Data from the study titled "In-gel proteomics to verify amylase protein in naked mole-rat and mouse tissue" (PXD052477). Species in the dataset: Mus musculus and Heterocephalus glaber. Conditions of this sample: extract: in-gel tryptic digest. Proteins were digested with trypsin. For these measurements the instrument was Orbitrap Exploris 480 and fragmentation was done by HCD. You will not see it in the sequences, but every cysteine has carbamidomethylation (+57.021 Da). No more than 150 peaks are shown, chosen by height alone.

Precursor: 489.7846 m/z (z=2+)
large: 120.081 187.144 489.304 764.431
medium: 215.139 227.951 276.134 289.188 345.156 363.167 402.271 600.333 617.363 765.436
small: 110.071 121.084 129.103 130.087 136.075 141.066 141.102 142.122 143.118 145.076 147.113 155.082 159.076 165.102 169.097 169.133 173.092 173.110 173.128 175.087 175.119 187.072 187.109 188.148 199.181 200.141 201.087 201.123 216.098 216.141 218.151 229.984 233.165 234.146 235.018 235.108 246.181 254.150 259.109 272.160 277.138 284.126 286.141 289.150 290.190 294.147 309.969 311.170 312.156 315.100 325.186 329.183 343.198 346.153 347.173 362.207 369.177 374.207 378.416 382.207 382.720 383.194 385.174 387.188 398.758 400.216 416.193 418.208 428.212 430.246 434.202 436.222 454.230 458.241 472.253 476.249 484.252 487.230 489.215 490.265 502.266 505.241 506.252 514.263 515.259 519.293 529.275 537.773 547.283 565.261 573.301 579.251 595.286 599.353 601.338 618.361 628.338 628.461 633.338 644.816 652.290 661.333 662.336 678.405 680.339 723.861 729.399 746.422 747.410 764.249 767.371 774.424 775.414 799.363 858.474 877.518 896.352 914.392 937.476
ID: TIFQSIAAK
ID confidence: 0.99
Alternatives: none
PTMs: none
Elemental formula: C45H75N11O13
Share of listed intensity explained: 67%
Bond coverage: 7 of 8
Observed mass: 977.555 Da
Order not shown by the fragments: Q4-S5
Matched peaks: 120.081 is imm(F) | 121.084 is imm(F) iso1 | 129.103 is y1-H2O | 130.087 is y1-NH3 | 147.113 is y1 | 187.144 is a2 | 188.148 is a2 iso1 | 200.141 is y2-H2O | 201.123 is y2-NH3 | 215.139 is b2 | 216.098 is internal QS | 216.141 is b2 iso1 | 218.151 is y2 | 272.160 is y3-NH3 | 276.134 is internal FQ | 277.138 is internal FQ iso1 | 289.188 is y3 | 290.190 is y3 iso1 | 311.170 is internal QSI-H2O | 329.183 is internal QSI | 343.198 is internal SIAA | 345.156 is internal FQS-H2O | 362.207 is b3 | 363.167 is internal FQS | 374.207 is y7-NH3++ | 382.720 is y7++ | 402.271 is y4 | 472.253 is b4-H2O | 476.249 is internal IFQS | 599.353 is y6-H2O | 600.333 is y6-NH3 | 601.338 is y6-NH3 iso1 | 617.363 is y6 | 618.361 is y6 iso1 | 746.422 is y7-H2O | 747.410 is y7-NH3 | 764.431 is y7 | 765.436 is y7 iso1 | 877.518 is y8